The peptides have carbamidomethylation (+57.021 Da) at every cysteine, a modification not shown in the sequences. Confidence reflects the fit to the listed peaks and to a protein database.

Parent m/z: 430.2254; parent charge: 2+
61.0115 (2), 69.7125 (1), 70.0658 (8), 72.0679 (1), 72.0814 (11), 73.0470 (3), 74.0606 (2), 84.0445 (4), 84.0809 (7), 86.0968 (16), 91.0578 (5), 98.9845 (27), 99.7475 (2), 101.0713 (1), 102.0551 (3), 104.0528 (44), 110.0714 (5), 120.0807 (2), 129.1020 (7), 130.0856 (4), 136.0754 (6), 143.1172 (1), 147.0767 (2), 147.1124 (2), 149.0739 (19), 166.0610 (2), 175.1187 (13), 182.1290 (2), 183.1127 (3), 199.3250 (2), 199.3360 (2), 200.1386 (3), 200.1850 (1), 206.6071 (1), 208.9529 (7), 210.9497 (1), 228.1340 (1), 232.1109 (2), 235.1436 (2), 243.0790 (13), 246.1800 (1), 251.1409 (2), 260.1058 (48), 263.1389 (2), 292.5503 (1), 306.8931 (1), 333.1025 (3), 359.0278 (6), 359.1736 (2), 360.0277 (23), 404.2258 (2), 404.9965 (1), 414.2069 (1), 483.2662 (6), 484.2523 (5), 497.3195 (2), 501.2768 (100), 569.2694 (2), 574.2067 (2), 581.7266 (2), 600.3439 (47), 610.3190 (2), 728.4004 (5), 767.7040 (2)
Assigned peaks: 175.1187 [y1 +R]; 404.2258 [y3 +TQ]; 501.2768 [y4 +P]; 251.1409 [y4^2]; 600.3439 [y5 +V]; 728.4004 [y6 +Q]; 260.1058 [b2 +MQ]; 359.1736 [b3 +V]; 483.2662 [y4-H2O]; 484.2523 [y4-NH3]; 243.0790 [b2-NH3]; 232.1109 [a2]; 200.1386 [int. QV-CO]; 228.1340 [int. QV]; 70.0658 [Imm-P]; 72.0814 [Imm-V]; 74.0606 [Imm-T]; 84.0445 [Imm-Q-NH3]; 101.0713 [Imm-Q]; 104.0528 [Imm-M]
Peptide call: MQVPTQR
Confidence: 99%
Also possible: nothing close
PTMs: none | Elemental formula: C35H62N12O11S | Monoisotopic mass: 858.4382 Da | Precursor mass error: -2.2 ppm | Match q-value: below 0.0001 | Protein: Proteasome subunit alpha type (A0A5K4F0M9) | Location: 116-122 | Taxon: Schistosoma mansoni | Precursor neutral mass: 858.436 Da | Order taken from the database: T5-Q6

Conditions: The sample was obtained from Schistosoma mansoni. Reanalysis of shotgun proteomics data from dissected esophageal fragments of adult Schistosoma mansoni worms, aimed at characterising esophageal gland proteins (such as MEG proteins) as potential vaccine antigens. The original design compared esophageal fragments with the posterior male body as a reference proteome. Recorded for this sample: material: esophageal fragment of adult worm; time: adult, 45 days after mouse infection. The proteins had been digested by trypsin. Acquisition was done on Q Exactive HF.